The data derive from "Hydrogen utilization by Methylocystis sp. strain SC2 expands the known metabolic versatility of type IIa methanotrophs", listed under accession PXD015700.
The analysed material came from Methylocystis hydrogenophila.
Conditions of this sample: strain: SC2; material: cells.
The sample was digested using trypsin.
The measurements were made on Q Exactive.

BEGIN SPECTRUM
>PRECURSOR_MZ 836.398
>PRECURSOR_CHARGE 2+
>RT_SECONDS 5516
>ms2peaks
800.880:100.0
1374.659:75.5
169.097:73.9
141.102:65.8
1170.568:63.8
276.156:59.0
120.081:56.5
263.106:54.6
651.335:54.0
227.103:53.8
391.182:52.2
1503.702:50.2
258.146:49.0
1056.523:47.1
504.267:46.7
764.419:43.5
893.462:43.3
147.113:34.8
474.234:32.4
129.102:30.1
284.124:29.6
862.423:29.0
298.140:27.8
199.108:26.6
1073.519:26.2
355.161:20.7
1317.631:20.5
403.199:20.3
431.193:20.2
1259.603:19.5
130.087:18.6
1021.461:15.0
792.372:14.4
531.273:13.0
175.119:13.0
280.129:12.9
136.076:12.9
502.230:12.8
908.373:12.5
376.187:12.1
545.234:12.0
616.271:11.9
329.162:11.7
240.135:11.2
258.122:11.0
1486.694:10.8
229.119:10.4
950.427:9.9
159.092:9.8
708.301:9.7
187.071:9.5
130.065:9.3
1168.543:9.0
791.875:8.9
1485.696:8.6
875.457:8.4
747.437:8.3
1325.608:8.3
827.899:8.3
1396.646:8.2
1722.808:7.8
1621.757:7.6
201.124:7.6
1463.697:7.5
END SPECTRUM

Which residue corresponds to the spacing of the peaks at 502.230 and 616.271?
The gap is 114.041, which matches asparagine (N), residue mass 114.043.

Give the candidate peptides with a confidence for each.
APEGFNYELFLDEK [confident]

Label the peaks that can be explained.
120.081	imm(F)
129.102	y1-H2O
130.087	y1-NH3
136.076	imm(Y)
141.102	a2
147.113	y1
169.097	b2
187.071	internal EG
199.108	internal PE-CO
201.124	internal LD-CO
227.103	internal PE
229.119	internal LD
258.146	y2-H2O
276.156	y2
280.129	b3-H2O
284.124	internal PEG
298.140	b3
355.161	b4
376.187	internal FLD
391.182	y3
431.193	internal PEGF
474.234	a5
502.230	b5
504.267	y4
545.234	internal PEGFN
616.271	b6
651.335	y5
708.301	internal PEGFNY
764.419	y6
791.875	y13-H2O^2
792.372	y13-NH3^2
800.880	y13^2
875.457	y7-H2O
893.462	y7
908.373	b8
1021.461	b9
1056.523	y8
1170.568	y9
1317.631	y10
1374.659	y11
1396.646	b12
1485.696	y12-H2O
1486.694	y12-H2O iso1
1503.702	y12